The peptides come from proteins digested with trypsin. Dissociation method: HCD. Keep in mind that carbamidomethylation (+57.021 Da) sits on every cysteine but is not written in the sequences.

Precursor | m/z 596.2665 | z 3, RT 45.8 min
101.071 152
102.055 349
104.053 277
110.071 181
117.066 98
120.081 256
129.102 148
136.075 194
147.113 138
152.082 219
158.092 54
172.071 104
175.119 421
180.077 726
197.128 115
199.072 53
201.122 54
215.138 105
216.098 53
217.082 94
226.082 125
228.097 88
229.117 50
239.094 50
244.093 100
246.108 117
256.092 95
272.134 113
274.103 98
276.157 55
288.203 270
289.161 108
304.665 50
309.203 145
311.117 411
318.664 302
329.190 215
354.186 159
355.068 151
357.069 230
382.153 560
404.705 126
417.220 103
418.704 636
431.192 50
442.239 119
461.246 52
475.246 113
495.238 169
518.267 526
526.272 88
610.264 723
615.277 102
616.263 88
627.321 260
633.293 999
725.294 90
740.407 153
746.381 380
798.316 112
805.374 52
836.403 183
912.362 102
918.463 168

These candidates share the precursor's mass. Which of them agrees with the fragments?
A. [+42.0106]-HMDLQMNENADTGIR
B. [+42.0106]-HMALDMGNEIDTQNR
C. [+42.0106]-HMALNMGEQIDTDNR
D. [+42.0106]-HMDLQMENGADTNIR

B
Matched b and y fragment ions: 8 for A, 12 for B, 6 for C and 7 for D.

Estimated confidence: 99%
Fragment assignments: 175.119 = y1 +R, 289.161 = y2 +N, 417.220 = y3 +Q, 518.267 = y4 +T, 633.293 = y5 +D, 746.381 = y6 +I, 180.077 = b1 +[+42.0106]-H, 311.117 = b2 +M, 382.153 = b3 +A, 495.238 = b4 +L, 610.264 = b5 +D, 912.362 = b8 +MGN, 158.092 = y1-NH3, 272.134 = y2-NH3, 615.277 = y5-H2O, 616.263 = y5-NH3, 152.082 = a1, 172.071 = internal GN, 199.072 = internal DT-H2O, 201.122 = internal LD-CO, 216.098 = internal NE-CO, 217.082 = internal DT, 226.082 = internal NE-H2O, 229.117 = internal LD, 244.093 = internal NE, 431.192 = internal MALD, 101.071 = immonium Q, 102.055 = immonium E, 104.053 = immonium M, 110.071 = immonium H